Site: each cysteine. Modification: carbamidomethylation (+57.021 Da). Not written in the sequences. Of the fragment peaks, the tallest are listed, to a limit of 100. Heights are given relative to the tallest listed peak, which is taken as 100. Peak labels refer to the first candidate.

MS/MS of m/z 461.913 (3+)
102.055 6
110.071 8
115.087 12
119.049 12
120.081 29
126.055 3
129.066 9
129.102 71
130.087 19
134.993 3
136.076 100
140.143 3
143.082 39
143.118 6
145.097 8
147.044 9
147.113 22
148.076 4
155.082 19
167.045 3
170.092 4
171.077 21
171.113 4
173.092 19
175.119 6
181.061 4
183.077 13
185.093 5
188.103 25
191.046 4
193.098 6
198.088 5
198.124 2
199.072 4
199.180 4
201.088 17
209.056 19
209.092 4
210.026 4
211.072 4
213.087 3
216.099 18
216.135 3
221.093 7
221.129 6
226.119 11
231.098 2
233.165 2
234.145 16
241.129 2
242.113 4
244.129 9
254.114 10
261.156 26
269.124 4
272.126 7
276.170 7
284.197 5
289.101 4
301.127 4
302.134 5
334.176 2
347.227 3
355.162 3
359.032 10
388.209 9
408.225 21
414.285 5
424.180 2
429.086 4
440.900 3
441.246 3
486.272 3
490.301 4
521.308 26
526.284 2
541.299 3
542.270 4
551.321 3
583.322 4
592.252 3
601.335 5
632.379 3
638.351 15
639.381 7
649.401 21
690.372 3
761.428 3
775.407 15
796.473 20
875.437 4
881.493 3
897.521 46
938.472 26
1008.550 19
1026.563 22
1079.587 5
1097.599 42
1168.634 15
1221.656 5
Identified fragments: [(147.11, "y1"), (261.16, "y2"), (408.23, "y3"), (521.31, "y4"), (649.40, "y5"), (796.47, "y6"), (897.52, "y7"), (1026.56, "y8"), (1097.60, "y9"), (1168.63, "y10"), (216.10, "b2"), (129.10, "y1-18"), (130.09, "y1-17"), (244.13, "y2-17"), (632.38, "y5-17"), (1008.55, "y8-18"), (1079.59, "y9-18"), (198.09, "b2-18"), (199.07, "b2-17"), (269.12, "b3-18"), (188.10, "a2"), (254.11, "AAE-18 internal"), (272.13, "AAE internal"), (302.13, "AET internal"), (490.30, "TFKL internal"), (102.06, "Imm-E"), (120.08, "Imm-F")]
Best candidate: NTAAETFKLFNK
Confidence in the match: near certain
Other candidates: none
Modifications: none
Molecular formula: C63H98N16O19
Calculated mass: 1382.7194 Da
Share of listed intensity explained: 45%
Backbone bonds with an ion: 10 of 11
Neutral mass: 1382.717 Da
Order not shown by the fragments: N1-T2

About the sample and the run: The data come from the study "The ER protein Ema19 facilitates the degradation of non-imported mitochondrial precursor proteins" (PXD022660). The study's record names Chlamydomonas reinhardtii and Saccharomyces cerevisiae. The sample: material: cell lysate; medium: full medium with 2% glucose; extract: GFP-Trap co-immunoprecipitation, on-bead tryptic digest. The protease here was trypsin. Source instrument: Q Exactive HF. Processing: isotope clusters collapsed and converted to charge 1; other peaks left as measured.